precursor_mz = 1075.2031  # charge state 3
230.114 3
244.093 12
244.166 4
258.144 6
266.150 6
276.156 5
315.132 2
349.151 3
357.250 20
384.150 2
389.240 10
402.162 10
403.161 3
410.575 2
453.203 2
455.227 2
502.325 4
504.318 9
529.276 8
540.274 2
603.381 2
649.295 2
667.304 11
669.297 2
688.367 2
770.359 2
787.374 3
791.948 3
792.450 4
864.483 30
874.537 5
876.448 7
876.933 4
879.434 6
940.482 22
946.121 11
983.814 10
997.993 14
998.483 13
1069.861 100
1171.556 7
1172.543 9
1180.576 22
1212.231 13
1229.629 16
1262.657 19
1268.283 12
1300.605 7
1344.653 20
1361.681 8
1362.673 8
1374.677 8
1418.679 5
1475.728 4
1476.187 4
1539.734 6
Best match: NSFQPISALRDDERRESATADAGYAILEK
Assignment confidence: probable, 90%
Calculated monoisotopic mass: 3222.5905 Da | Intensity explained: 32% | Bonds covered: 7 of 28 | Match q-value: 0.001 | Order not shown by the fragments: N1-F3, Q4-D11, E13-D21, A22-A25, E28-K29
Fragment annotation: y8 = 864.48 | y17^2+ = 940.48 | b21^2+ = 1180.58 | b12 = 1344.65 | b11 = 1229.63 | y18^2+ = 997.99 | internal DAG = 244.09 | y3 = 389.24 | b21-H2O^2+ = 1171.56 | y2-H2O = 258.14 | y2 = 276.16 | y4 = 502.33 | b3 = 349.15 | internal ADAG = 315.13

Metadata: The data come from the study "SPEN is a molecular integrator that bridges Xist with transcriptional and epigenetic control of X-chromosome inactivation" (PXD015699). Source organism: Mus musculus. The proteins were cleaved with trypsin. Data were collected with HCD fragmentation on Q Exactive HF-X.